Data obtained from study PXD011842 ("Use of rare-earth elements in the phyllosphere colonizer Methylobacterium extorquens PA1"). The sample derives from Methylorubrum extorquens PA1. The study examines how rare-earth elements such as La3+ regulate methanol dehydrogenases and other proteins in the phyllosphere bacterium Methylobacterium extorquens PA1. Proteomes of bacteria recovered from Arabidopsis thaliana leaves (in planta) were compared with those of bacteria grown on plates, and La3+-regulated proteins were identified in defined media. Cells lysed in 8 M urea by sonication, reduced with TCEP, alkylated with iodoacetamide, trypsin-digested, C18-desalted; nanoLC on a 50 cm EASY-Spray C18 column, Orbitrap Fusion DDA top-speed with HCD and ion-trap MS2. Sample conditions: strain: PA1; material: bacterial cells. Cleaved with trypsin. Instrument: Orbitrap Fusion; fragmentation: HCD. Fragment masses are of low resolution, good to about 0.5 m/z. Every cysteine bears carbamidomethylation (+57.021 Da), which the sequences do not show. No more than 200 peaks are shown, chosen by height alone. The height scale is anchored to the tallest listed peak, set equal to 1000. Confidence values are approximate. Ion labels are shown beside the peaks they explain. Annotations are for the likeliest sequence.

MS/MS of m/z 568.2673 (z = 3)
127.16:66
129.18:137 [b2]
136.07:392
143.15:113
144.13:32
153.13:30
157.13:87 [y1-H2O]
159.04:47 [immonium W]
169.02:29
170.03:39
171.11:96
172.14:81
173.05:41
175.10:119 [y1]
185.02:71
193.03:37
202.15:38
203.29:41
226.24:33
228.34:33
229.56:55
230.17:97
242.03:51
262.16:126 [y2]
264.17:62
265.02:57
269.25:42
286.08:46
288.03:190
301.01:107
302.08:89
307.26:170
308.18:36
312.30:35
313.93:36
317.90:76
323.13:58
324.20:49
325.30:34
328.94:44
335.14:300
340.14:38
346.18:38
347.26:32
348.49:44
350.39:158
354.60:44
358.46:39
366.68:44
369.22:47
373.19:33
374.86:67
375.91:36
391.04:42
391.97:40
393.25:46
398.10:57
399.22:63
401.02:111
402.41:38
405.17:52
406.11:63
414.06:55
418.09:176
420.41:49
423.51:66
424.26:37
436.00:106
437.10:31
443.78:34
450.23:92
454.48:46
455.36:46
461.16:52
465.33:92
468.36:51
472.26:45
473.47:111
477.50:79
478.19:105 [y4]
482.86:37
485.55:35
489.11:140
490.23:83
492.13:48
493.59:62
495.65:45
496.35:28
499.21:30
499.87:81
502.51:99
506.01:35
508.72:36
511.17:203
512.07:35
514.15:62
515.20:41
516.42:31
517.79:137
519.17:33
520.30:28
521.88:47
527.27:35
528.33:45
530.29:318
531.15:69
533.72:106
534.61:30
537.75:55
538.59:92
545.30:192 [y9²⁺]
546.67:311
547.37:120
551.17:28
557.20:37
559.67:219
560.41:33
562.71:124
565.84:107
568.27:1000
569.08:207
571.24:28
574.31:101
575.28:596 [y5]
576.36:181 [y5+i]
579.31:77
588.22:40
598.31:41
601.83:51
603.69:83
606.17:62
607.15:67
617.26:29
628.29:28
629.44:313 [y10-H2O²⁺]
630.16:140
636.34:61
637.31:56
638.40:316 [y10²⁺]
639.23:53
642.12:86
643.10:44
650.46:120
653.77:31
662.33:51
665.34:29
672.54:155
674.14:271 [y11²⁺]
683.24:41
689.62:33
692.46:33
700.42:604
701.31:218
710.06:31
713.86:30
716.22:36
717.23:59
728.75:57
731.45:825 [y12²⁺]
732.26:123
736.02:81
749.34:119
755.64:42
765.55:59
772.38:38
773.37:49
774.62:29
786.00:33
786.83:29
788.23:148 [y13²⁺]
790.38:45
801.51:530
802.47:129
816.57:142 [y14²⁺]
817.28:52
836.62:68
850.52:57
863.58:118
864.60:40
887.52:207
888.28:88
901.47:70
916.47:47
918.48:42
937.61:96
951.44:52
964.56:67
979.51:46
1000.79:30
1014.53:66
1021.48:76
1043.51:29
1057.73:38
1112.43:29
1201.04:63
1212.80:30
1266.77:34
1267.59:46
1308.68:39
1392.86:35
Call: AGLDAWRDQDPSESR
Match confidence: 0.99
Close rivals: none close
Modified residues: none | Elemental formula: C70H107N23O27 | Calculated monoisotopic mass: 1701.7707 Da | Matched intensity: 20% | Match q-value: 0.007 | Order not shown by the fragments: R7-D10, S12-E13